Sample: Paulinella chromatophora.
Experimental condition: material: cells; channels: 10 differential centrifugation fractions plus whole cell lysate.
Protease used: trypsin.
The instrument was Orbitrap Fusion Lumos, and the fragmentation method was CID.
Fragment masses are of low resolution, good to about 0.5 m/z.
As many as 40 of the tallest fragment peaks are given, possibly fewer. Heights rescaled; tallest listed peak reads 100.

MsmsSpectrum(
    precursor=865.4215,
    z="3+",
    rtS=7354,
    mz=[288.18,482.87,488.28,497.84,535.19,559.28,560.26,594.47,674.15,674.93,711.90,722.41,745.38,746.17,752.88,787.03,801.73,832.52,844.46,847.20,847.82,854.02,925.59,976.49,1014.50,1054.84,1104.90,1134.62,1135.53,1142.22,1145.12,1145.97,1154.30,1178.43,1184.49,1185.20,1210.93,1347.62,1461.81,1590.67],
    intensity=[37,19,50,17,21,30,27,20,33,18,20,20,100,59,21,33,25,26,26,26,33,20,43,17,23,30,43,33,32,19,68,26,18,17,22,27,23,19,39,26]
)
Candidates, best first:
#1 [TMT6plex]-STSADSSFGDYIEM[Oxidation]LGEATVLR - 0.90
Molecular formula: C108[13C]4H177N26[15N]O41S
Error: +0.2 ppm
Share of listed intensity explained: 45%
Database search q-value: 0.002
Protein: assimilatory sulfite reductase (ferredoxin) (sir, B1X440)
Protein positions: 562-583
Marked peaks:
mz,ion
745.38,y7
1145.12,b20-H2O++
488.28,y4
925.59,b15++
1104.90,b19++
288.18,y2
1134.62,y10
674.15,b11++
559.28,y5
1210.93,b21++
1184.49,b10
535.19,b9++
1347.62,b11
1154.30,b20++